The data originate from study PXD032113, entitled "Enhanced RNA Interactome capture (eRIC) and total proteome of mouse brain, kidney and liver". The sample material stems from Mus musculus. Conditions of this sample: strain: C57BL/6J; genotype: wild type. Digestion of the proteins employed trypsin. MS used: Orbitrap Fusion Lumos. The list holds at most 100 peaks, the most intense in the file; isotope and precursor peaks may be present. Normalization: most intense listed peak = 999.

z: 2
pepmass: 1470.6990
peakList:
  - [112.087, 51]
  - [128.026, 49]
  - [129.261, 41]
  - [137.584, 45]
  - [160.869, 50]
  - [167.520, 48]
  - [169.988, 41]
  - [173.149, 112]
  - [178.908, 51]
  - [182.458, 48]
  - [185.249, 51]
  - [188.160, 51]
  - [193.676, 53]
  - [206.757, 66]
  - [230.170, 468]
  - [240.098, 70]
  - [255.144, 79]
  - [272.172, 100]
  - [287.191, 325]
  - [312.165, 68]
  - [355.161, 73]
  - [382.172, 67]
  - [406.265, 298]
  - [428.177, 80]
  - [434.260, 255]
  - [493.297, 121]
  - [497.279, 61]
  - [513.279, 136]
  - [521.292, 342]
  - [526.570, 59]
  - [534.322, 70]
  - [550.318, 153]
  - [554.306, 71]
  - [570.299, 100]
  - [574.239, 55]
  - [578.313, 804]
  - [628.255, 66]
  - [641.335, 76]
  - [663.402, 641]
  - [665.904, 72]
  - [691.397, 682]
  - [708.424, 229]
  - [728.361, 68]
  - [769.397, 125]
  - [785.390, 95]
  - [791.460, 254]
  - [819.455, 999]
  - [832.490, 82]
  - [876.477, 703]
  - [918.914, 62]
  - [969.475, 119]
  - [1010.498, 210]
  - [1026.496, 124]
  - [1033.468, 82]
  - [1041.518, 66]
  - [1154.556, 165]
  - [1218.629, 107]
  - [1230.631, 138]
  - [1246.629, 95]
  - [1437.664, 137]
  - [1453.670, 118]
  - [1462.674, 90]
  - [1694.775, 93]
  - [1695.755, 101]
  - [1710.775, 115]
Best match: [TMT6plex]-GFSGLQGPP[Oxidation]GSP[Oxidation]GSP[Oxidation]GEQGP[Oxidation]SGASGPAGPR (30%); alternatively [TMT6plex]-GFSGLQGPP[Oxidation]GSP[Oxidation]GSP[Oxidation]GEQGPSGASGP[Oxidation]AGPR (30%); alternatively none of these (40%)
Interpreted peaks (best match): 272.17 y2 +PR | 497.28 y5 +PAG | 554.31 y6 +G | 641.34 y7 +S | 769.40 y9 +GA | 969.48 y11 +P[Oxidation]S | 1026.50 y12 +G | 1154.56 y13 +Q | 1453.67 y16 +P[Oxidation]GE | 1710.78 y19 +P[Oxidation]GS | 287.19 b1 +[TMT6plex]-G | 434.26 b2 +F | 521.29 b3 +S | 578.31 b4 +G | 691.40 b5 +L | 819.46 b6 +Q | 876.48 b7 +G | 1230.63 b11 | 255.14 y2-NH3 | 312.17 y3-NH3 | 918.91 y21-H2O^2+ | 406.27 a2 | 493.30 a3 | 550.32 a4 | 663.40 a5 | 791.46 a6 | 355.16 int. PP[Oxidation]GS | 428.18 int. P[Oxidation]GEQ | 112.09 immonium R-NH3 | 230.17 whole tag